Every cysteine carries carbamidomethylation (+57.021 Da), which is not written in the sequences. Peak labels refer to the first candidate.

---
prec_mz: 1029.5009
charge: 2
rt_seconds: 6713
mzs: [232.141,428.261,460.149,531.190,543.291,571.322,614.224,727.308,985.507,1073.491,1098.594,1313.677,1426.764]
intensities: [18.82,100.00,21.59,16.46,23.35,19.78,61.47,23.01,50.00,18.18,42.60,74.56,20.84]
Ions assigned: 232.14 [y2]; 428.26 [y4]; 543.29 [y5]; 985.51 [y9]; 1098.59 [y10]; 1313.68 [y12]; 1426.76 [y13]; 460.15 [b4]; 531.19 [b5]; 1073.49 [b10]; 614.22 [b6-H2O]; 727.31 [b7-H2O]
Proposed peptides:
  (+42.01)-ACADATLSQITNNIDPVGR [85%]
Modifications: acetylation on the N-terminus
Monoisotopic mass: 2056.9848 Da
Mass error: +1.2 ppm
Share of listed intensity explained: 96%
Cleavages seen: 9 of 18
Measured neutral mass: 2056.987 Da
Order not fixed by the main ion series: A1-D4, S8-Q9, T11-I14, P16-V17, G18-R19

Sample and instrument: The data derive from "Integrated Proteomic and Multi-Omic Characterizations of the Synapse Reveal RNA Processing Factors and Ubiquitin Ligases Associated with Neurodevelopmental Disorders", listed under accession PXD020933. The study covers Homo sapiens and Mus musculus. The sample: material: fetal cortex; time: third trimester; extract: postsynaptic density fraction. The protein sample was treated with trypsin for digestion. Measured on Q Exactive (HCD).